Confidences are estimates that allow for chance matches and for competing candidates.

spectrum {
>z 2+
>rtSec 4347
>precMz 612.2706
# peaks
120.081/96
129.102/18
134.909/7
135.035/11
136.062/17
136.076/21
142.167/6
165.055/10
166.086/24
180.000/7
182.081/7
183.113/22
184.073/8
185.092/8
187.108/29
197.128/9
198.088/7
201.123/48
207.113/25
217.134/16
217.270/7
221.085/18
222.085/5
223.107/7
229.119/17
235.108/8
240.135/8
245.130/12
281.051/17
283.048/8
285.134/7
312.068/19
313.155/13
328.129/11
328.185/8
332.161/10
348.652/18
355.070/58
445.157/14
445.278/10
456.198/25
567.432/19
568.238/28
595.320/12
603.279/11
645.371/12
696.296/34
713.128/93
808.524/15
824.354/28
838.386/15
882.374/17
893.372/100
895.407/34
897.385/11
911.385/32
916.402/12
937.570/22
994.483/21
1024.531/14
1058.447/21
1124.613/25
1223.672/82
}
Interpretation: THDDVQQSFF - secure, 99%
Modified residues: none; Bonds covered: 5 of 9; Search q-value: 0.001; Precursor neutral mass: 1222.527 Da
Matched peaks: 120.08 (immonium F), 166.09 (y1), 313.16 (y2), 348.65 (b6++), 456.20 (b8++), 568.24 (b5), 696.30 (b6), 824.35 (b7), 893.37 (b8-H2O), 911.39 (b8), 1058.45 (b9)

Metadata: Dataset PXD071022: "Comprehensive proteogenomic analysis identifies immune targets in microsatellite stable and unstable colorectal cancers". The sample analysed here came from Homo sapiens. The sample: material: primary tumor tissue (colon); clinical group: colorectal adenocarcinoma; extract: HLA class I peptides (W6/32 immunoprecipitation). The spectra come from peptides that were not subjected to protease digestion. What were the spectra measured on? Orbitrap Ascend.